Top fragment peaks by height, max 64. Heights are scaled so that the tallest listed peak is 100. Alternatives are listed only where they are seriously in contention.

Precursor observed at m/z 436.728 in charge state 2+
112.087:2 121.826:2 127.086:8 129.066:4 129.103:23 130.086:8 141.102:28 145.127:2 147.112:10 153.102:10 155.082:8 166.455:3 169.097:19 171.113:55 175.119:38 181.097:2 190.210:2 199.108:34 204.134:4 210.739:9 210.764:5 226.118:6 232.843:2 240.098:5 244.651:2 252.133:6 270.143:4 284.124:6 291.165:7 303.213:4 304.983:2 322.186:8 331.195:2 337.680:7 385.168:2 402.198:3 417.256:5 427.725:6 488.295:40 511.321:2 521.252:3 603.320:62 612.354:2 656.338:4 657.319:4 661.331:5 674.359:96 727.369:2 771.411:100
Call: TPADANKR
Probability correct: 90%
Theoretical neutral mass: 871.4512 Da
Matched intensity: 77%
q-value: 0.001
From protein: DNA-directed RNA polymerase subunit alpha (rpoA, P20429)
Protein positions: 149-156
Species: Bacillus subtilis
Observed mass: 871.441 Da
Specificity: one end was not made by the enzyme
Residues the ladder does not order: none
Explained peaks:
175.119,y1
303.213,y2
417.256,y3
488.295,y4
244.651,y4(2+)
603.320,y5
674.359,y6
337.680,y6(2+)
771.411,y7
199.108,b2
270.143,b3
385.168,b4
656.338,y6-H2O
181.097,b2-H2O
252.133,b3-H2O
171.113,a2
427.725,prec-H2O(2+)
141.102,int PA-CO
169.097,int PA
284.124,int PAD
112.087,immonium R-NH3

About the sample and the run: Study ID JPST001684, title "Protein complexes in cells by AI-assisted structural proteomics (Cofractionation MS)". The sample material stems from Bacillus subtilis subsp. subtilis str. 168. The sample: strain: 168. Proteins were subjected to digestion with trypsin. Mass spectrometer used: Q Exactive.